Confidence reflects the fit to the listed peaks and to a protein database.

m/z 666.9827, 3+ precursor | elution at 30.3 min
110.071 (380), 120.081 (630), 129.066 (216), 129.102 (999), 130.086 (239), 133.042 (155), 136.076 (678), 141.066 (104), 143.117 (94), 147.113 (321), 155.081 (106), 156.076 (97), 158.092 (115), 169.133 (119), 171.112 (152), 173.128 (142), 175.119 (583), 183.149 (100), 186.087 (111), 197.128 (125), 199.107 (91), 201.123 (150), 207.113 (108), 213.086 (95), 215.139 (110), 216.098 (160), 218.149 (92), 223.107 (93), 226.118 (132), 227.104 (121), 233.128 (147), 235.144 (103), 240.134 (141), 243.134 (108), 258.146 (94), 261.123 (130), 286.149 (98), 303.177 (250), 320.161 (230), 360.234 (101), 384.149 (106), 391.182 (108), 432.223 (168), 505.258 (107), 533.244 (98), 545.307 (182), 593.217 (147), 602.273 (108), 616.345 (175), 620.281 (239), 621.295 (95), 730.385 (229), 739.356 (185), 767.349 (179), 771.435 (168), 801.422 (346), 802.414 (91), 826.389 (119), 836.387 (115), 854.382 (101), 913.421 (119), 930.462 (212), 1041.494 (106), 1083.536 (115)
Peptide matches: {"SRASMSFSSQEANALEQR": "99%"}
PTMs: none
Calculated monoisotopic mass: 1997.9225 Da
Labelled peaks: Imm-F 120.081, b3^2 158.092, y1 175.119, y2-17 286.149, y2 303.177, y3 432.223, a5 505.258, b5 533.244, y4 545.307, b6-18 602.273, y5 616.345, b6 620.281, y6 730.385, a7 739.356, b7 767.349, y7 801.422, a8 826.389, b8 854.382, y8 930.462, y9-17 1041.494

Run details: Experimental condition: run type: standard. Fragmentation type: HCD. These are synthetic peptides, not a digest.